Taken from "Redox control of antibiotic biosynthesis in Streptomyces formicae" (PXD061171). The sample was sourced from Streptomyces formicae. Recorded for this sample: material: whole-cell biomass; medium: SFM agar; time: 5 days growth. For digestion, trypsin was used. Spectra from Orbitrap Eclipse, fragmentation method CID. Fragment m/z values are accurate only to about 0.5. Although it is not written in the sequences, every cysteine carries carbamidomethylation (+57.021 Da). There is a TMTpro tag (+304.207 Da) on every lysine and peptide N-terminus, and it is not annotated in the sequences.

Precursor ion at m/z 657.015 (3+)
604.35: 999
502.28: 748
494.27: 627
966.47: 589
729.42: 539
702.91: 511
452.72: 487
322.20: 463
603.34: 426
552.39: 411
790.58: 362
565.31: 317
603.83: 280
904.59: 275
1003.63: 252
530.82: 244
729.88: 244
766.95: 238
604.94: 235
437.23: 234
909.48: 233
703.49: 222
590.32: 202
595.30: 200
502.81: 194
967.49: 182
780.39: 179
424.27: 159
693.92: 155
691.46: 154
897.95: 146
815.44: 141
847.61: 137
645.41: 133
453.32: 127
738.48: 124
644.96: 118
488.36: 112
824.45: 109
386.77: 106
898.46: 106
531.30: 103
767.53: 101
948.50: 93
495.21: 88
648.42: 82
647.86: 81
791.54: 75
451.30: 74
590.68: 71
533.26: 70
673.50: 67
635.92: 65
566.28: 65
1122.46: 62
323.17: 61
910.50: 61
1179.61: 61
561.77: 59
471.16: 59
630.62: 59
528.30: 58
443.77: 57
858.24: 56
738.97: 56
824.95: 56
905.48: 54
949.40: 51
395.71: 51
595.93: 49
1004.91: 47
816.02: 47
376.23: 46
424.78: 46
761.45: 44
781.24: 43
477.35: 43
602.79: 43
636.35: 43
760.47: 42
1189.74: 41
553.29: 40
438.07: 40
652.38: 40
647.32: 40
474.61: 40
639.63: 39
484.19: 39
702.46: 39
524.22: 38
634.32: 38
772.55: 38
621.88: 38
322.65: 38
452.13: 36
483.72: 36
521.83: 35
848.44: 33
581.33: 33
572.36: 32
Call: ATLTVGGVGEQSAGDFR - 0.99
Modified residues: only the fixed ones | Chemical formula: C78[13C]7H138N22[15N]2O29 | Theoretical neutral mass: 1968.0237 Da | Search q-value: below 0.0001 | Source protein: Aldehyde dehydrogenase (KY5_6966c, A0A291QKI1) | Species: Streptomyces formicae | Observed mass: 1968.023 Da | Order not shown by the fragments: L3-T4
Explained peaks:
- y2, 322.20
- b1, 376.23
- y3, 437.23
- y3 M+1, 438.07
- b2, 477.35
- y9++, 483.72
- y4, 494.27
- y4 M+1, 495.21
- b8++, 502.28
- b9++, 530.82
- y10++, 533.26
- y11++, 561.77
- y5, 565.31
- y5 M+1, 566.28
- b3-H2O, 572.36
- y12++ or b3, 590.32
- b10++, 595.30
- y6-H2O, 634.32
- y6, 652.38
- b4-H2O, 673.50
- b4, 691.46
- b12-H2O++, 693.92
- b12++, 702.91
- b13-H2O++, 729.42
- b14++, 766.95
- b5-H2O, 772.55
- y7, 780.39
- y7 M+1, 781.24
- b5, 790.58
- b5 M+1, 791.54
- b15-H2O++, 815.44
- b15++, 824.45
- b6, 847.61
- b6 M+1, 848.44
- b16++, 897.95
- b7, 904.59
- b7 M+1, 905.48
- y8, 909.48
- y8 M+1, 910.50
- y9-H2O, 948.50
- y9, 966.47
- y9 M+1, 967.49
- b8, 1003.63
- y11, 1122.46
- y12, 1179.61
- b10, 1189.74